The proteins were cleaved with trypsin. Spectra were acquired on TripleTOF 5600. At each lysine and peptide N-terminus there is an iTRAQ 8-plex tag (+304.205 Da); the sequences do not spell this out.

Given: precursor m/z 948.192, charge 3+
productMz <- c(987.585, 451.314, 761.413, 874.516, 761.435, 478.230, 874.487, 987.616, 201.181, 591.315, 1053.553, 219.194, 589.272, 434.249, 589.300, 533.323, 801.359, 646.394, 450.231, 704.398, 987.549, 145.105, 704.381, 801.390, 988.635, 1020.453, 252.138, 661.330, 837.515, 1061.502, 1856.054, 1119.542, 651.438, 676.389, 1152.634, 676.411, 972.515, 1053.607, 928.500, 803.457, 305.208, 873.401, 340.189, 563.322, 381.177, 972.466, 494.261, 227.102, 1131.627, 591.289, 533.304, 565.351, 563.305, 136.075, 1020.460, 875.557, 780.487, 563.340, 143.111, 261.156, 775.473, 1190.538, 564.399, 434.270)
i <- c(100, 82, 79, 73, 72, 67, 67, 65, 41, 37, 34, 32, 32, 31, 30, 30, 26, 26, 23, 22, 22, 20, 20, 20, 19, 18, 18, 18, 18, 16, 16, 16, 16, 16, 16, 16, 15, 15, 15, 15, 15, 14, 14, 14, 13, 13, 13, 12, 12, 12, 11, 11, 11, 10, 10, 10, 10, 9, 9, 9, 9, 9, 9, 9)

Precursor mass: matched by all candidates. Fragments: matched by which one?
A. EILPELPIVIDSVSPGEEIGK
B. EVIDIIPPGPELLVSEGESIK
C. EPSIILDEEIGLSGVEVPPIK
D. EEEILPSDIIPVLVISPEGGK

Selected: B, EVIDIIPPGPELLVSEGESIK. How many b and y ions does each candidate match? 2 for A, 12 for B, 3 for C and 4 for D.

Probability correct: 99%
Matched peaks: 381.177: internal PGPE, 434.249: b1, 451.314: y1, 478.230: internal PPGPE, 494.261: internal PGPEL, 533.323: b2, 564.399: y2, 591.315: internal PPGPEL, 651.438: y3, 761.435: b4, 780.487: y4, 874.516: b5, 987.616: b6, 1053.553: y7, 1152.634: y8, 1856.054: y15